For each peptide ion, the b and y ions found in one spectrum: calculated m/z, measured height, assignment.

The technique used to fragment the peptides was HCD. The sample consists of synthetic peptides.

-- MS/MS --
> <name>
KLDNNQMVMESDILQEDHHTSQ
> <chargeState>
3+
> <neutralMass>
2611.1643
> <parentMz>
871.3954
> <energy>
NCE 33
| m/z | Relative | assignment |
| ---: | ---: | ---: |
| 147.076 | 0.66 | y1+ |
| 234.108 | 0.26 | y2+ |
| 242.186 | 0.11 | b2+ |
| 293.153 | 0.07 | b5++ |
| 357.182 | 0.15 | b6++ |
| 422.703 | 0.09 | b7++ |
| 471.256 | 0.07 | b4+ |
| 472.215 | 0.48 | y4+ |
| 491.205 | 0.16 | y8++ |
| 547.747 | 0.11 | y9++ |
| 585.299 | 0.10 | b5+ |
| 609.274 | 0.41 | y5+ |
| 703.308 | 0.08 | b12++ |
| 713.358 | 0.56 | b6+ |
| 724.301 | 0.23 | y6+ |
| 844.398 | 0.61 | b7+ |
| 853.344 | 0.29 | y7+ |
| 943.467 | 1.00 | b8+ |
| 981.402 | 0.23 | y8+ |
| 1074.507 | 0.33 | b9+ |
| 1094.486 | 0.41 | y9+ |
| 1203.550 | 0.09 | b10+ |
| 1207.570 | 0.10 | y10+ |
| 1405.609 | 0.27 | b12+ |
| 1409.629 | 0.08 | y12+ |

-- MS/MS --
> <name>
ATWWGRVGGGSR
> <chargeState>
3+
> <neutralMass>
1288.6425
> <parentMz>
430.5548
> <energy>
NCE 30
| m/z | Relative | assignment |
| ---: | ---: | ---: |
| 173.092 | 0.08 | b2+ |
| 175.119 | 0.05 | y1+ |
| 373.207 | 0.41 | y8++ |
| 376.194 | 0.01 | y4+ |
| 433.215 | 0.05 | y5+ |
| 457.735 | 0.03 | b8++ |
| 466.246 | 1.00 | y9++ |
| 486.246 | 0.19 | b9++ |
| 532.284 | 0.06 | y6+ |
| 559.286 | 0.78 | y10++ |
| 609.810 | 0.09 | y11++ |
| 914.463 | 0.02 | b8+ |

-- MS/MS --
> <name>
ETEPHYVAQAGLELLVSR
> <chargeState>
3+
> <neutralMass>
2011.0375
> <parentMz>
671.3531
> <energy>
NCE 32
| m/z | Relative | assignment |
| ---: | ---: | ---: |
| 175.119 | 0.15 | y1+ |
| 231.098 | 0.03 | b2+ |
| 262.151 | 0.28 | y2+ |
| 361.219 | 0.53 | y3+ |
| 474.303 | 0.74 | y4+ |
| 528.243 | 0.13 | b9++ |
| 563.762 | 0.03 | b10++ |
| 587.388 | 0.86 | y5+ |
| 592.273 | 0.15 | b11++ |
| 648.815 | 0.08 | b12++ |
| 713.336 | 0.12 | b13++ |
| 716.430 | 1.00 | y6+ |
| 757.315 | 0.07 | b6+ |
| 826.960 | 0.02 | y15++ |
| 829.514 | 0.24 | y7+ |
| 856.384 | 0.18 | b7+ |
| 886.536 | 0.66 | y8+ |
| 927.421 | 0.26 | b8+ |
| 957.573 | 0.39 | y9+ |
| 1055.479 | 0.18 | b9+ |
| 1085.631 | 0.02 | y10+ |
| 1126.516 | 0.08 | b10+ |
| 1183.538 | 0.27 | b11+ |
| 1296.622 | 0.03 | b12+ |
| 1425.664 | 0.02 | b13+ |

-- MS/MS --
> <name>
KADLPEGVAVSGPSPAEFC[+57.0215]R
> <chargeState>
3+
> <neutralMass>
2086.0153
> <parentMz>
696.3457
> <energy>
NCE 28
| m/z | Relative | assignment |
| ---: | ---: | ---: |
| 175.119 | 0.07 | y1+ |
| 315.166 | 0.04 | b3+ |
| 335.150 | 0.05 | y2+ |
| 356.187 | 0.06 | b7++ |
| 390.179 | 0.64 | y6++ |
| 405.721 | 0.18 | b8++ |
| 428.250 | 0.15 | b4+ |
| 433.695 | 0.06 | y7++ |
| 441.240 | 0.29 | b9++ |
| 482.218 | 0.65 | y3+ |
| 490.774 | 0.07 | b10++ |
| 510.732 | 0.19 | y9++ |
| 534.290 | 0.09 | b11++ |
| 562.801 | 0.02 | b12++ |
| 603.782 | 0.04 | y11++ |
| 611.261 | 0.12 | y4+ |
| 639.301 | 0.02 | y12++ |
| 654.346 | 0.05 | b6+ |
| 682.298 | 0.13 | y5+ |
| 711.367 | 0.26 | b7+ |
| 779.350 | 1.00 | y6+ |
| 810.436 | 0.50 | b8+ |
| 830.393 | 0.03 | y16++ |
| 866.383 | 0.20 | y7+ |
| 881.473 | 0.84 | b9+ |
| 963.435 | 0.71 | y8+ |
| 980.541 | 0.27 | b10+ |
| 1020.457 | 0.38 | y9+ |
| 1067.573 | 0.14 | b11+ |
| 1107.489 | 0.49 | y10+ |
| 1124.595 | 0.20 | b12+ |
| 1206.557 | 0.04 | y11+ |
| 1277.594 | 0.02 | y12+ |
| 1308.679 | 0.02 | b14+ |

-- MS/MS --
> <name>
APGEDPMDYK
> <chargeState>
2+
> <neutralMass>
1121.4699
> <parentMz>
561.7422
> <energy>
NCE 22
| m/z | Relative | assignment |
| ---: | ---: | ---: |
| 147.113 | 0.04 | y1+ |
| 169.097 | 0.11 | b2+ |
| 226.119 | 0.02 | b3+ |
| 310.176 | 0.41 | y2+ |
| 355.161 | 0.07 | b4+ |
| 425.203 | 0.02 | y3+ |
| 470.188 | 0.16 | b5+ |
| 477.697 | 0.01 | y8++ |
| 526.224 | 1.00 | y9++ |
| 653.296 | 0.21 | y5+ |
| 698.281 | 0.01 | b7+ |
| 768.323 | 0.09 | y6+ |
| 813.308 | 0.34 | b8+ |
| 897.366 | 0.02 | y7+ |
| 954.387 | 0.26 | y8+ |
| 976.372 | 0.03 | b9+ |
| 1051.440 | 0.01 | y9+ |

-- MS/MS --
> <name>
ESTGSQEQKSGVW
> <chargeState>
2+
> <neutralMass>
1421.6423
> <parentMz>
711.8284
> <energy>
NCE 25
| m/z | Relative | assignment |
| ---: | ---: | ---: |
| 205.097 | 1.00 | y1+ |
| 217.082 | 0.06 | b2+ |
| 304.166 | 0.19 | y2+ |
| 318.130 | 0.02 | b3+ |
| 361.187 | 0.03 | y3+ |
| 375.151 | 0.03 | b4+ |
| 448.219 | 0.06 | y4+ |
| 462.183 | 0.04 | b5+ |
| 481.241 | 0.02 | y8++ |
| 524.757 | 0.03 | y9++ |
| 553.267 | 0.03 | y10++ |
| 560.249 | 0.09 | b11++ |
| 576.314 | 0.24 | y5+ |
| 590.242 | 0.06 | b6+ |
| 603.791 | 0.20 | y11++ |
| 609.784 | 0.12 | b12++ |
| 647.307 | 0.03 | y12++ |
| 704.373 | 0.16 | y6+ |
| 719.284 | 0.05 | b7+ |
| 833.415 | 0.19 | y7+ |
| 847.343 | 0.05 | b8+ |
| 961.474 | 0.10 | y8+ |
| 975.438 | 0.03 | b9+ |
| 1048.506 | 0.07 | y9+ |
| 1062.470 | 0.04 | b10+ |
| 1105.527 | 0.11 | y10+ |
| 1119.491 | 0.12 | b11+ |
| 1206.575 | 0.03 | y11+ |
| 1218.560 | 0.23 | b12+ |

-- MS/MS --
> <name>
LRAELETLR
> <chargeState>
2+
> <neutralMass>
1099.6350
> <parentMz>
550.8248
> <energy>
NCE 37
| m/z | Relative | assignment |
| ---: | ---: | ---: |
| 175.119 | 1.00 | y1+ |
| 270.192 | 0.19 | b2+ |
| 288.203 | 0.10 | y2+ |
| 341.230 | 0.03 | b3+ |
| 356.703 | 0.02 | b6++ |
| 389.251 | 0.35 | y3+ |
| 407.227 | 0.04 | b7++ |
| 463.769 | 0.02 | b8++ |
| 470.272 | 0.26 | b4+ |
| 494.283 | 0.17 | y8++ |
| 518.293 | 0.15 | y4+ |
| 583.356 | 0.19 | b5+ |
| 631.377 | 0.36 | y5+ |
| 712.399 | 0.53 | b6+ |
| 760.420 | 0.23 | y6+ |
| 813.446 | 0.39 | b7+ |
| 831.457 | 0.94 | y7+ |
| 926.531 | 0.15 | b8+ |

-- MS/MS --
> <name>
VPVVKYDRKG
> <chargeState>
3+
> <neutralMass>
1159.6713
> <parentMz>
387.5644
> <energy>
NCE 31
| m/z | Relative | assignment |
| ---: | ---: | ---: |
| 180.621 | 0.07 | y3++ |
| 197.128 | 0.65 | b2+ |
| 204.134 | 0.03 | y2+ |
| 296.197 | 0.15 | b3+ |
| 319.666 | 0.05 | y5++ |
| 360.235 | 0.18 | y3+ |
| 383.714 | 0.40 | y6++ |
| 433.248 | 0.67 | y7++ |
| 475.262 | 0.18 | y4+ |
| 482.782 | 0.63 | y8++ |
| 531.309 | 1.00 | y9++ |
| 638.326 | 0.60 | y5+ |
| 766.421 | 0.48 | y6+ |
| 865.489 | 0.42 | y7+ |
| 964.557 | 0.05 | y8+ |

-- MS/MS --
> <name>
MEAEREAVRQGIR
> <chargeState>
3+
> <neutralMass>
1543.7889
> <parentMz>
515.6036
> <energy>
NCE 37
| m/z | Relative | assignment |
| ---: | ---: | ---: |
| 175.119 | 1.00 | y1+ |
| 261.090 | 0.47 | b2+ |
| 288.203 | 0.06 | y2+ |
| 315.196 | 0.06 | y5++ |
| 332.127 | 0.12 | b3+ |
| 345.224 | 0.21 | y3+ |
| 364.730 | 0.06 | y6++ |
| 400.248 | 0.76 | y7++ |
| 464.770 | 0.24 | y8++ |
| 473.283 | 0.38 | y4+ |
| 536.764 | 0.29 | b9++ |
| 542.820 | 0.09 | y9++ |
| 600.793 | 0.06 | b10++ |
| 617.271 | 0.06 | b5+ |
| 629.304 | 0.50 | b11++ |
| 642.860 | 0.09 | y11++ |
| 685.846 | 0.29 | b12++ |
| 707.381 | 0.15 | y12++ |
| 746.314 | 0.18 | b6+ |
| 817.351 | 0.15 | b7+ |
| 916.419 | 0.15 | b8+ |